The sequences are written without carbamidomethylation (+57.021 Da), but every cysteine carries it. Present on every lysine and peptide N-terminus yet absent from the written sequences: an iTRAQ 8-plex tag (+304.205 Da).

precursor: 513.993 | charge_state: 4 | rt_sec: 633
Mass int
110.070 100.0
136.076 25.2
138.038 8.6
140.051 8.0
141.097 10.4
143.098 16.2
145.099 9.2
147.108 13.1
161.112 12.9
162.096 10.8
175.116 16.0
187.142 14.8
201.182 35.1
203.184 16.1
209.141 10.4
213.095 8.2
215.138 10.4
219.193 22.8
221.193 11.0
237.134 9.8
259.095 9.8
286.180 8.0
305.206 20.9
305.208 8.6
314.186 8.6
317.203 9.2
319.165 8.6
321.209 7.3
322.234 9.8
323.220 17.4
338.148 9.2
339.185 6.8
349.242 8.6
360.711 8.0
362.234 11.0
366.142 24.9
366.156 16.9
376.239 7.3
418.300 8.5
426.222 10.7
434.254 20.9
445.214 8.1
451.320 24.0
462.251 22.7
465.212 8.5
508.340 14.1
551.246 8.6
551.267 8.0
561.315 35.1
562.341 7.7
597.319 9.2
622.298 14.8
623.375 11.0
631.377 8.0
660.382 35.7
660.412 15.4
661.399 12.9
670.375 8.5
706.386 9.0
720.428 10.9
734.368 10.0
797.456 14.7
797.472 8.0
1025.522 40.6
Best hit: EYHVEMNSHAFNDR
Match confidence: 0.90
PTMs: only the fixed ones
Chemical formula: C81[13C]7H129N26[15N]O28S
Explained intensity: 22%
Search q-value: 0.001
Neutral mass: 2051.943 Da
Residues the ladder does not order: V4-H9, F11-D13
Fragment ions:
Imm-H 110.07
Imm-Y 136.08
b(1) 434.25
y(1) 175.12
y(5) 622.30
b(3) 734.37
b(2) 597.32
a(3) 706.39
y(4) 551.27

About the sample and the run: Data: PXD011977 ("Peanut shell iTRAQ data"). Derived from Arachis hypogaea. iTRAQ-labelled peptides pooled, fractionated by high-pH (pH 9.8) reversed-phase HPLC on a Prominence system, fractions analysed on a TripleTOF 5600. Recorded for this sample: run type: fraction series; material: shell; extract: high-pH reversed-phase peptide fraction; itraq channels: mixed treatment conditions. Peptides were generated by digestion with trypsin. These spectra were measured on TripleTOF 5600.